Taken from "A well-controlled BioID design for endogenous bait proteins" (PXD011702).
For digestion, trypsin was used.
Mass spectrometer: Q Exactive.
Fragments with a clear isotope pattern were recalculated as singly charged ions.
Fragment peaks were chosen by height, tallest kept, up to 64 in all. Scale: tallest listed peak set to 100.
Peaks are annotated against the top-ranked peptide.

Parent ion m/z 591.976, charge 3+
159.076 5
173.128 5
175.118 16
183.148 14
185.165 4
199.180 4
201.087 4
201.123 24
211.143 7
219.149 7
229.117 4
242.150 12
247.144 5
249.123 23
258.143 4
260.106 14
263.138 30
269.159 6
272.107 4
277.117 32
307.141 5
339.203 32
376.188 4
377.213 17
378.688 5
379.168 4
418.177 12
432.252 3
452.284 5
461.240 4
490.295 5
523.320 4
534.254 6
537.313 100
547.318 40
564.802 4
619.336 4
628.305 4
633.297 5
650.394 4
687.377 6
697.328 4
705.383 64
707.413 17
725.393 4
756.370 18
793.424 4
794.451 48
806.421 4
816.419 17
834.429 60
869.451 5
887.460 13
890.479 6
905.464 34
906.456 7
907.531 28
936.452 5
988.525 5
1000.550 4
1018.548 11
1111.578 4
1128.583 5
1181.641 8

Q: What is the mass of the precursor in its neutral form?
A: 1772.906 Da, from (m/z − 1.00728) × 3.

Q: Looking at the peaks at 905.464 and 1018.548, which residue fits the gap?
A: For a gap of 113.084, the match is leucine or isoleucine (L/I), with residue mass 113.084.

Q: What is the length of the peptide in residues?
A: It has 17 residues.

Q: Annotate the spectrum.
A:
- 159.076: b2+
- 175.118: y1+
- 272.107: b3-H2O+
- 339.203: internal QPI
- 377.213: y3+
- 418.177: b4+
- 452.284: internal PIQI
- 490.295: y4+
- 523.320: internal PIQIA
- 547.318: y5+
- 564.802: y11-H2O++
- 628.305: b6+
- 687.377: y7-H2O+
- 705.383: y7+
- 756.370: b7+
- 816.419: y8-H2O+
- 834.429: y8+
- 869.451: b8+
- 887.460: y9-H2O+
- 905.464: y9+
- 1000.550: y10-H2O+
- 1018.548: y10+
- 1128.583: y11-H2O+

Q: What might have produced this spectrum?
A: ASMQPIQIAEGTGITTR
Probability: 99%
Lower-ranked matches: none found